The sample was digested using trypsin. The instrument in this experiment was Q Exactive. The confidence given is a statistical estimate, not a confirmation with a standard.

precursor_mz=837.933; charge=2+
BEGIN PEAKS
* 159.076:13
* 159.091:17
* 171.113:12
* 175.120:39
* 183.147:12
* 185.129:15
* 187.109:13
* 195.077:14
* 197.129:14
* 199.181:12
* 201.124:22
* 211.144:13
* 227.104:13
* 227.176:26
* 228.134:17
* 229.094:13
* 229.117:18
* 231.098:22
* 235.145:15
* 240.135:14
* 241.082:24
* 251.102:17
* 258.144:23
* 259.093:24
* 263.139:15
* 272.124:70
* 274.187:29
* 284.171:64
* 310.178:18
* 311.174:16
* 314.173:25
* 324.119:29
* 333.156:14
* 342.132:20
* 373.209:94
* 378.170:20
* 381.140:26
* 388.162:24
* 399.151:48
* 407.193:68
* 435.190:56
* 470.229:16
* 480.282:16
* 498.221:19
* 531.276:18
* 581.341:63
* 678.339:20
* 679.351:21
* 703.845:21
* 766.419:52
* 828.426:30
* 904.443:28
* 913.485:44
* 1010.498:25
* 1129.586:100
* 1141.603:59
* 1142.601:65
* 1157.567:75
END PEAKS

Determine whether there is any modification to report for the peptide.
The answer is no.

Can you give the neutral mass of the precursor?
Neutral mass: 1673.851 Da; formula: (m/z − 1.00728) × 2.

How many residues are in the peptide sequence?
It has 15 residues.

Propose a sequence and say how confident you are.
VGDYVDIFANPSIHK, 99%

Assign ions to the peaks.
272.12: b3 | 284.17: y2 | 333.16: int(FAN) | 407.19: a4 | 435.19: b4 | 581.34: y5 | 766.42: y7 | 913.49: y8 | 1141.60: y10 | 1142.60: y10 isotope

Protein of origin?
RL21, ribosomal protein 21, 60S large ribosomal subunit (RL21, B5YNM6, Thalassiosira pseudonana), residues 36 to 50.

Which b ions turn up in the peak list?
b3 and b4.